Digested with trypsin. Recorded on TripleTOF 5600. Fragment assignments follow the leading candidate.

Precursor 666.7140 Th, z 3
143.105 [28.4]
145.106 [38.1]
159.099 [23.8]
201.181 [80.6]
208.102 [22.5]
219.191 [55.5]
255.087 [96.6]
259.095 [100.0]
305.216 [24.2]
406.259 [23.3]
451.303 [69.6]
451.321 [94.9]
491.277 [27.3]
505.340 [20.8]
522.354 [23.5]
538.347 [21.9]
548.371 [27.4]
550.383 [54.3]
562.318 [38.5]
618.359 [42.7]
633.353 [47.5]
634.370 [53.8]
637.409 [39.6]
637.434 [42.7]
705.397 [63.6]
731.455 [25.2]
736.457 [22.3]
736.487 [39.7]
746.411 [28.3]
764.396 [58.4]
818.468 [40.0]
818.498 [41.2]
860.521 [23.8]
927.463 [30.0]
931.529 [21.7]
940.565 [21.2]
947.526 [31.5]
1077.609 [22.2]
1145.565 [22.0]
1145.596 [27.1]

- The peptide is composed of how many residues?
  13 residues.

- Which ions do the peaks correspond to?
  451.32 -> y1 +K[iTRAQ8plex]; 550.38 -> y2 +V; 637.41 -> y3 +S; 736.49 -> y4 +V; 406.26 -> b1 +[iTRAQ8plex]-T; 634.37 -> b3 +VE; 705.40 -> b4 +A; 818.50 -> b5 +I; 947.53 -> b6 +E; 1145.60 -> b8-H2O

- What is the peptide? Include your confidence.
  1. [iTRAQ8plex]-TVEAIEESVVSVK[iTRAQ8plex] (0.99)